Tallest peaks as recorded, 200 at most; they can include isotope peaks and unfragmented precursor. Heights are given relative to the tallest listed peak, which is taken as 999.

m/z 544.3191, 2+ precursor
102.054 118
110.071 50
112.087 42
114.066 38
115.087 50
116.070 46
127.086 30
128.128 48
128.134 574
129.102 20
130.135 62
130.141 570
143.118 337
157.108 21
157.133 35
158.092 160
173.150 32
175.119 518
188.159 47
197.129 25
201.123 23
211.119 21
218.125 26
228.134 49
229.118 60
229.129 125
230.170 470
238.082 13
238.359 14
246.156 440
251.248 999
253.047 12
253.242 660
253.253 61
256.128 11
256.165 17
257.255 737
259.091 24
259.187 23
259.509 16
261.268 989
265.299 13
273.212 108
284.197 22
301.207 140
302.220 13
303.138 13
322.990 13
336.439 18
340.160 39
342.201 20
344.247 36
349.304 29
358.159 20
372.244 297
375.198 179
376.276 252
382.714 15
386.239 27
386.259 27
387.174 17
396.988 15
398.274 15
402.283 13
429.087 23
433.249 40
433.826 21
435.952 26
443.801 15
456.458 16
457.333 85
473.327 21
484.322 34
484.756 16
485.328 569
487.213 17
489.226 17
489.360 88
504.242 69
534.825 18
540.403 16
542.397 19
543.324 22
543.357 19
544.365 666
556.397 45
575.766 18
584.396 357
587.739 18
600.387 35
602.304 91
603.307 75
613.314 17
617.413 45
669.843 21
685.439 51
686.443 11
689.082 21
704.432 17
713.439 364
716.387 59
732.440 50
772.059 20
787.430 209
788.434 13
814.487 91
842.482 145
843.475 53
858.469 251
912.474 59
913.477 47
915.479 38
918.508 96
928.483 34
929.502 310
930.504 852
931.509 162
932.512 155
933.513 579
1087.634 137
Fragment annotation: 175.119 (y1+ +R), 246.156 (y2+ +A), 375.198 (y3+ +E), 504.242 (y4+ +E), 716.387 (y6+ +IV), 787.430 (y7+ +A), 301.207 (b1+ +[TMT6plex]-A), 372.244 (b2+ +A), 485.328 (b3+ +I), 584.396 (b4+ +V), 713.439 (b5+ +E), 842.482 (b6+ +E), 157.108 (y1-H2O+), 158.092 (y1-NH3+), 229.129 (y2-NH3+), 487.213 (y4-NH3+), 273.212 (a1+), 344.247 (a2+), 457.333 (a3+), 556.397 (a4+), 685.439 (a5+), 814.487 (a6+), 1087.634 (prec+), 284.197 (internal AIV), 342.201 (internal IVE), 358.159 (internal VEE), 102.054 (immonium E), 112.087 (immonium R-NH3), 230.170 (cleaved tag), 128.128 (tag reporter), 128.134 (tag reporter), 130.135 (tag reporter), 130.141 (tag reporter), 686.443 (a5+ isotope), 788.434 (y7+ isotope)
Possible identities:
* [TMT6plex]-AAIVEEAR (confidence 0.99)
Modifications: a TMT 6/10/11-plex tag on the N-terminus
Mass error: +0.0 ppm
Measured neutral mass: 1086.624 Da
Order not shown by the fragments: none

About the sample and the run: Sample origin: Mytilus galloprovincialis. The digest was prepared with trypsin. Instrument: LTQ Orbitrap Elite.